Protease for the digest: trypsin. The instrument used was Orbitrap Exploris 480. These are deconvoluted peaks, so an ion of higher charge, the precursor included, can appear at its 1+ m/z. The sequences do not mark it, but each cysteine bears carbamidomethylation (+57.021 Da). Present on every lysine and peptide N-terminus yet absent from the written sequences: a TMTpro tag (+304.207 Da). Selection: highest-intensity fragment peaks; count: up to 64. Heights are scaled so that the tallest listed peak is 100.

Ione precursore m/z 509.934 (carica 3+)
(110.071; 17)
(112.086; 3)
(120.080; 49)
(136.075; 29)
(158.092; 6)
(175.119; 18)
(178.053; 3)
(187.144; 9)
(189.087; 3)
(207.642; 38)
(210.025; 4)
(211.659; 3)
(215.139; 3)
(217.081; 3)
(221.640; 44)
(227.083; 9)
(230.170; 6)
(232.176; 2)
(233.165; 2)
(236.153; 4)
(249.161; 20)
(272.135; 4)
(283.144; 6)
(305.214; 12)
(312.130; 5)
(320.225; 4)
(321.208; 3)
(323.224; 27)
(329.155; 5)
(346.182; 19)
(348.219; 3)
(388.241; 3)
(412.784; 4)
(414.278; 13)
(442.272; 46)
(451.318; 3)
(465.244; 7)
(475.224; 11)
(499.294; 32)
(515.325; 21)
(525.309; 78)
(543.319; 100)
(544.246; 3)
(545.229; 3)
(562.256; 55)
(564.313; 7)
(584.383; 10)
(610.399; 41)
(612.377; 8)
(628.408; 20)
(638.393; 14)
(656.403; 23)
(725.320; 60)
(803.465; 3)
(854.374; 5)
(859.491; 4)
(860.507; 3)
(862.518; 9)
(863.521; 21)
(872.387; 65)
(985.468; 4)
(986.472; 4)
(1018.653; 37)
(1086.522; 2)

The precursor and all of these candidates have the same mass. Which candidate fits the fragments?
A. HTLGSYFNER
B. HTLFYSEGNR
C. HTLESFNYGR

B

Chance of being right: 99%
What each peak is: 175.119 is y1 +R, 346.182 is y3 +GN, 475.224 is y4 +E, 562.256 is y5 +S, 725.320 is y6 +Y, 872.387 is y7 +F, 985.468 is y8 +L, 1086.522 is y9 +T, 442.272 is b1 +H, 221.640 is b1 2+, 543.319 is b2 +T, 656.403 is b3 +L, 803.465 is b4 +F, 158.092 is y1-NH3, 272.135 is y2-NH3, 329.155 is y3-NH3, 544.246 is y5-H2O, 545.229 is y5-NH3, 854.374 is y7-H2O, 525.309 is b2-H2O, 638.393 is b3-H2O, 414.278 is a1, 515.325 is a2, 628.408 is a3, 187.144 is int. TL-CO, 189.087 is int. SE-CO, 215.139 is int. TL, 217.081 is int. SE, 110.071 is immonium H, 112.086 is immonium R-NH3, 120.080 is immonium F, 136.075 is immonium Y, 305.214 is intact tag, 986.472 is y8 iso1